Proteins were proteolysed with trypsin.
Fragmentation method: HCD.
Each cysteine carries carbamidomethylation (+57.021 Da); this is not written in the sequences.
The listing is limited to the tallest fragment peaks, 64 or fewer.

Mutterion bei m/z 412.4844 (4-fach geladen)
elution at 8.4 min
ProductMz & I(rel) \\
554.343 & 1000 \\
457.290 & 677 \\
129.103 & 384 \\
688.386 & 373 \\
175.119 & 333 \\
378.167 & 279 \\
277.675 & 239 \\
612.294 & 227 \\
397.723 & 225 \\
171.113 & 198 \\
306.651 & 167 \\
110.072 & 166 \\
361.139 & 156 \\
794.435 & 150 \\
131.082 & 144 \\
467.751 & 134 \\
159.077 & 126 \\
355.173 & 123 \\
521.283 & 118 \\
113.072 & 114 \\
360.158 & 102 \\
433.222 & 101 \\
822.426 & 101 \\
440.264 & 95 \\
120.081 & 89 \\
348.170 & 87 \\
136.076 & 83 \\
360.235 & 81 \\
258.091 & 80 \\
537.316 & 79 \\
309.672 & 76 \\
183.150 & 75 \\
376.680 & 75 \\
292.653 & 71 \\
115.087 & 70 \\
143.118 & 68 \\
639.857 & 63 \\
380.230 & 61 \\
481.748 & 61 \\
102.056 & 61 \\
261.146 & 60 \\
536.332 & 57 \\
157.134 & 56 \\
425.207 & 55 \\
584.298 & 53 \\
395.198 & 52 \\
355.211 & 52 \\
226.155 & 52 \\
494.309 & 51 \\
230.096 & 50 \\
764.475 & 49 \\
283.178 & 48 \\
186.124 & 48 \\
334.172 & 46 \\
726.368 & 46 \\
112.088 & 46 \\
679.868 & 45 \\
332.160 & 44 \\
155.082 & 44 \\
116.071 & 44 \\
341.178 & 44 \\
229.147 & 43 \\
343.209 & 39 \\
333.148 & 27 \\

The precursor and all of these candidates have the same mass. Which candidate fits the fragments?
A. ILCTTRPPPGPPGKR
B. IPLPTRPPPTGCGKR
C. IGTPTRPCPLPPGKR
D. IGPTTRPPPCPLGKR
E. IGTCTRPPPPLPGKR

Option C. The number of matched b and y ions is 6 for A, 2 for B, 10 for C, 4 for D and 7 for E.

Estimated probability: 0.99
Fragment ions: 112.09 (immonium R-17); 131.08 (int(GT-28)); 143.12 (a2); 155.08 (int(PG)); 159.08 (int(GT)); 171.11 (b2); 175.12 (y1); 186.12 (int(GK)); 229.15 (y4^2+); 230.10 (int(PC-28)); 258.09 (int(PC)); 277.68 (y5^2+); 283.18 (int(PGK)); 343.21 (y3-17); 355.21 (int(PTR)); 360.24 (y3); 380.23 (int(PPGK)); 433.22 (b8-18^2+); 440.26 (y4-17); 457.29 (y4); 481.75 (b9-18^2+); 537.32 (y5-17); 554.34 (y5); 612.29 (int(PTRPC)); 639.86 (y11^2+); 679.87 (y12-17^2+); 688.39 (y12^2+); 764.48 (y7)